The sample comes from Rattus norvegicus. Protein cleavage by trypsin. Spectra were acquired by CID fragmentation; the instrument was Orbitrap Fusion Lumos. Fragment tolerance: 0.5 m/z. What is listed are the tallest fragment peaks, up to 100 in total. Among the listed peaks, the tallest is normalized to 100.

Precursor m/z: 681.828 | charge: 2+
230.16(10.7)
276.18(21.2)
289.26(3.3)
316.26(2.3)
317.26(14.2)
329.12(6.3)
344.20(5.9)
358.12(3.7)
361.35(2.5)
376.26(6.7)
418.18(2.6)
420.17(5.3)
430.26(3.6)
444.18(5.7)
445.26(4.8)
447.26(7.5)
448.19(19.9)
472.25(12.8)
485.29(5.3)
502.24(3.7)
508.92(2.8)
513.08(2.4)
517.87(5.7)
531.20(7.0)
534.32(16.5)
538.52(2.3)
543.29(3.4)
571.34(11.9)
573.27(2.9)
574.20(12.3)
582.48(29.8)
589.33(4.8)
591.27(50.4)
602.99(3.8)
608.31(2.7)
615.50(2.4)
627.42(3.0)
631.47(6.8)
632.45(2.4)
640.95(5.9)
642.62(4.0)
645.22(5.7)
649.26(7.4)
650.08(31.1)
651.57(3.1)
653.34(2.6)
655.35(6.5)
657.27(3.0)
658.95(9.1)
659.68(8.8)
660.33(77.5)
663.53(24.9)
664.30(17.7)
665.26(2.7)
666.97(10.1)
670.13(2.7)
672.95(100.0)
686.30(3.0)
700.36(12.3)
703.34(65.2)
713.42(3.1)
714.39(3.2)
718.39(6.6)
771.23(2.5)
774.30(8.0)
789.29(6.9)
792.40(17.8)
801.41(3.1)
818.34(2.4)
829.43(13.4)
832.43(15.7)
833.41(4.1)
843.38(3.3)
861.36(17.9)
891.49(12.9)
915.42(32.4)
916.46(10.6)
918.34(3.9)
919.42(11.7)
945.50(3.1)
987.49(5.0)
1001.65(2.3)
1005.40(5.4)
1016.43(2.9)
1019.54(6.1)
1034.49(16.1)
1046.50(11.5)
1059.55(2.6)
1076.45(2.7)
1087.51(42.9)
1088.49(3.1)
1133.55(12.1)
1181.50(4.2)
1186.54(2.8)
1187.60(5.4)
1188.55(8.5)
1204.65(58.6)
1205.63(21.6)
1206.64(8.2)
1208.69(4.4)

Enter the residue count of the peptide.
A total of 10 residues.

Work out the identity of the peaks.
672.95: precursor-H2O^2, 660.33: b4, 703.34: y6, 1087.51: b8, 915.42: y8, 276.18: y2, 448.19: b2, 861.36: b6, 317.26: b1, 571.34: y5-H2O, 1046.50: y9, 916.46: y8+i, 1188.55: b9, 774.30: b5, 420.17: a2, 485.29: y4-NH3, 589.33: y5, 502.24: y4, 430.26: b2-H2O, 843.38: b6-H2O, 289.26: a1, 1088.49: b8+i, 801.41: y7-NH3, 686.30: y6-NH3, 1059.55: a8, 818.34: y7

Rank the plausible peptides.
[+229.1629]-SMPDNSPETR
Conf.: 0.99